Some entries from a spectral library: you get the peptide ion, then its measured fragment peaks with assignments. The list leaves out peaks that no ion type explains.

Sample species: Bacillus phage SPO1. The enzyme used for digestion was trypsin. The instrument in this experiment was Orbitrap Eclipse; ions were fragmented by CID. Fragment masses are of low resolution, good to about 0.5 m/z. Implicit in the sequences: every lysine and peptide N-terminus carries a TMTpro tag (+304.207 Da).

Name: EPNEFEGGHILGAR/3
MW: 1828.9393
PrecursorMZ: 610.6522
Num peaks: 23
303.1 20 y3
333.6 13 y6++
362.1 14 y7++
390.7 53 y8++
416.1 61 y4
417.1 11 y4 iso1
434.1 54 b1
529.0 99 y5 or y10++
531.1 20 b2
645.2 30 b3
651.2 75 b9++
666.1 20 y6
707.9 48 b10++
764.3 35 b11++
774.1 100 b4
775.3 17 b4 iso1
780.2 85 y8
781.2 16 y8 iso1
828.4 13 b13++
909.2 52 y9
910.2 17 y9 iso1
1050.4 25 b6
1056.3 10 y10
ID confidence: very strong